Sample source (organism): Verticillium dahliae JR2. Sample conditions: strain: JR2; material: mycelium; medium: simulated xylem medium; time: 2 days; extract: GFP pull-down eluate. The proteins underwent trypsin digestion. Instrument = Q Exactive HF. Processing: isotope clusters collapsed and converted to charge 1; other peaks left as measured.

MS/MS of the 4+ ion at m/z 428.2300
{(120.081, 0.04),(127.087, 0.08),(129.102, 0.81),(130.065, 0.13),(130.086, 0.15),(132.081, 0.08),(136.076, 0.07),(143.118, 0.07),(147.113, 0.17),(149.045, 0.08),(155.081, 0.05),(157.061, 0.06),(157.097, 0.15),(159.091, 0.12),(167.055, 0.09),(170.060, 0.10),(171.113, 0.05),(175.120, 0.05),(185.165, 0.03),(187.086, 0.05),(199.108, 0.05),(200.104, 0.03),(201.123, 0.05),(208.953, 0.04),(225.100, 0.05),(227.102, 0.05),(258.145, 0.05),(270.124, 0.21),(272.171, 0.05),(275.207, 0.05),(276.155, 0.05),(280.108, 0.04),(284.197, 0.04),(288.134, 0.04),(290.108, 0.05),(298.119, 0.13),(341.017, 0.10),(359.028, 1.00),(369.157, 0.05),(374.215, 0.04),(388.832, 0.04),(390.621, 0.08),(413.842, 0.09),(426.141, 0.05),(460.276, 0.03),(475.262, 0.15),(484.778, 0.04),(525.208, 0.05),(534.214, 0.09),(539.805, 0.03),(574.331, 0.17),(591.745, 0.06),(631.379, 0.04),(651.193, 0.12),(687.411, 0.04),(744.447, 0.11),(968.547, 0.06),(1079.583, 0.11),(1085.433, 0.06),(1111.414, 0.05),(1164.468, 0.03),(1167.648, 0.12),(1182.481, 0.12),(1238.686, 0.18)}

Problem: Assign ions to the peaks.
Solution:
ion	m/z
y1	147.113
y2	275.207
y5	631.379
y8	968.547
y8²⁺	484.778
y10	1167.648
y11	1238.686
b2	157.097
y1-NH3	130.086
y9-NH3	1079.583
y9-H2O²⁺	539.805
a2	129.102
a3	258.145
immonium W	159.091

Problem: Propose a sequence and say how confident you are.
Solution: GVEWAAQSHLEQVKK - 99%

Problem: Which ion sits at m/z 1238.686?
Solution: m/z 1238.686 represents y11, namely the last 11 residues (AAQSHLEQVKK), charge 1+.